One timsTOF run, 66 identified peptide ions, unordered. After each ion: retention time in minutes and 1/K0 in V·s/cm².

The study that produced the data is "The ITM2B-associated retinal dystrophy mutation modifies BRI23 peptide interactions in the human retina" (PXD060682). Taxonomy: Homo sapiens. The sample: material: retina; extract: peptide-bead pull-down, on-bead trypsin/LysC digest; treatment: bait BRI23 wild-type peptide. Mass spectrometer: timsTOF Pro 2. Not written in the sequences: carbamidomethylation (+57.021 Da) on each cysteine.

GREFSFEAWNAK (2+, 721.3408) RT 28.2 min; 1/K0 = 1.015
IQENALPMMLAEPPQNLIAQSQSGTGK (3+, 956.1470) RT 41.2 min; 1/K0 = 1.058
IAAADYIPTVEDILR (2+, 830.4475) RT 42.1 min; 1/K0 = 1.078
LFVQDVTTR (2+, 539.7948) RT 21.4 min; 1/K0 = 0.889
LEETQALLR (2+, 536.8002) RT 20.1 min; 1/K0 = 0.872
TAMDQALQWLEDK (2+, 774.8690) RT 41.6 min; 1/K0 = 1.035
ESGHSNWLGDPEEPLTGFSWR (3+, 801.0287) RT 37.6 min; 1/K0 = 0.914
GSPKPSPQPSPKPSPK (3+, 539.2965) RT 5.8 min; 1/K0 = 0.922
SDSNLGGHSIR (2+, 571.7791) RT 7.9 min; 1/K0 = 0.918
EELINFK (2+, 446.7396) RT 24.4 min; 1/K0 = 0.798
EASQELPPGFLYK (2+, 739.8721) RT 31.3 min; 1/K0 = 1.015
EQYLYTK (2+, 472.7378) RT 12.7 min; 1/K0 = 0.845
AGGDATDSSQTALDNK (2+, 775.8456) RT 8.2 min; 1/K0 = 1.012
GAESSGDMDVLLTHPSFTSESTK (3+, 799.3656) RT 31.4 min; 1/K0 = 1.038
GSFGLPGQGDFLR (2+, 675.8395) RT 34.3 min; 1/K0 = 0.976
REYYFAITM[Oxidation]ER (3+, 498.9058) RT 24.5 min; 1/K0 = 0.812
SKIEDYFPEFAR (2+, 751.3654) RT 33.3 min; 1/K0 = 1.025
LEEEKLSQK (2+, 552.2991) RT 7.2 min; 1/K0 = 0.854
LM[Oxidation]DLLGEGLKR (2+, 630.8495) RT 30.8 min; 1/K0 = 0.978
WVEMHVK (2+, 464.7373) RT 14.9 min; 1/K0 = 0.832
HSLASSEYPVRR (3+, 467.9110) RT 9.4 min; 1/K0 = 0.791
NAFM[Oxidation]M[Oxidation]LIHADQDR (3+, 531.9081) RT 34.4 min; 1/K0 = 0.824
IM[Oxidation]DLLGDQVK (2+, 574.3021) RT 30.4 min; 1/K0 = 0.904
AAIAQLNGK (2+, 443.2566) RT 11.9 min; 1/K0 = 0.778
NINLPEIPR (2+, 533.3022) RT 30.7 min; 1/K0 = 0.853
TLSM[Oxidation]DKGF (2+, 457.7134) RT 20.4 min; 1/K0 = 0.800
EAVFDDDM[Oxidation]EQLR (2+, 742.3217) RT 27.8 min; 1/K0 = 1.015
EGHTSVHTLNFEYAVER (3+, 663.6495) RT 24.0 min; 1/K0 = 0.867
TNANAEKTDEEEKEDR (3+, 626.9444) RT 4.8 min; 1/K0 = 0.874
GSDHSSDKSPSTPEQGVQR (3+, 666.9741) RT 6.1 min; 1/K0 = 0.842
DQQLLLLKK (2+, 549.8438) RT 22.9 min; 1/K0 = 0.903
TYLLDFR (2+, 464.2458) RT 32.6 min; 1/K0 = 0.854
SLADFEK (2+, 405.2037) RT 16.7 min; 1/K0 = 0.756
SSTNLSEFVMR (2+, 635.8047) RT 29.9 min; 1/K0 = 0.943
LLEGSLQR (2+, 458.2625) RT 14.5 min; 1/K0 = 0.816
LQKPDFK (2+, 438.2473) RT 10.4 min; 1/K0 = 0.757
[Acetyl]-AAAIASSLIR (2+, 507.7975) RT 40.8 min; 1/K0 = 0.872
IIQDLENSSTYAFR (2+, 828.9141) RT 28.9 min; 1/K0 = 1.076
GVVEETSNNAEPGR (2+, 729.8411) RT 9.2 min; 1/K0 = 0.963
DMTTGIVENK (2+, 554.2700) RT 15.0 min; 1/K0 = 0.870
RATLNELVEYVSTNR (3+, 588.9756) RT 35.5 min; 1/K0 = 0.893
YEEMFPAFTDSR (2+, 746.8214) RT 33.3 min; 1/K0 = 1.009
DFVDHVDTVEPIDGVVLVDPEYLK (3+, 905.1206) RT 41.8 min; 1/K0 = 1.144
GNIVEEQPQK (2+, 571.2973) RT 9.3 min; 1/K0 = 0.875
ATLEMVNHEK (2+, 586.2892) RT 10.9 min; 1/K0 = 0.925
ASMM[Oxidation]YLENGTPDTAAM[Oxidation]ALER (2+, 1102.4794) RT 34.2 min; 1/K0 = 1.231
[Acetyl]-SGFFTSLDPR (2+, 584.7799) RT 39.9 min; 1/K0 = 0.916
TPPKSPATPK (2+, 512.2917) RT 5.6 min; 1/K0 = 0.796
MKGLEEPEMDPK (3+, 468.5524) RT 15.5 min; 1/K0 = 0.803
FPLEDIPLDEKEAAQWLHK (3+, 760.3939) RT 39.7 min; 1/K0 = 0.992
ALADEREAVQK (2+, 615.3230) RT 8.4 min; 1/K0 = 0.914
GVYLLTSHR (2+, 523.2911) RT 17.8 min; 1/K0 = 0.869
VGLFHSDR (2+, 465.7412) RT 12.9 min; 1/K0 = 0.810
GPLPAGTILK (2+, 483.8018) RT 25.1 min; 1/K0 = 0.843
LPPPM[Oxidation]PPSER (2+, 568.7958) RT 16.7 min; 1/K0 = 0.899
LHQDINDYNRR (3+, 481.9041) RT 8.2 min; 1/K0 = 0.770
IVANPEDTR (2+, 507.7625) RT 9.1 min; 1/K0 = 0.839
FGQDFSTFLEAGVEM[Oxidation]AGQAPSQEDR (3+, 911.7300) RT 40.8 min; 1/K0 = 1.114
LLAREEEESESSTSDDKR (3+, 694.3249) RT 7.7 min; 1/K0 = 0.946
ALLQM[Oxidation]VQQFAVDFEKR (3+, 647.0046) RT 42.1 min; 1/K0 = 0.921
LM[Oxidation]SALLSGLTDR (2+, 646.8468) RT 32.4 min; 1/K0 = 0.967
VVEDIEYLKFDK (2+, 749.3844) RT 29.6 min; 1/K0 = 1.063
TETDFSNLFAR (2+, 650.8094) RT 33.5 min; 1/K0 = 0.943
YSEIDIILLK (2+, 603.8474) RT 39.0 min; 1/K0 = 0.934
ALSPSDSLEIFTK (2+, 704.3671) RT 35.1 min; 1/K0 = 1.008
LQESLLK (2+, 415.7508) RT 16.8 min; 1/K0 = 0.793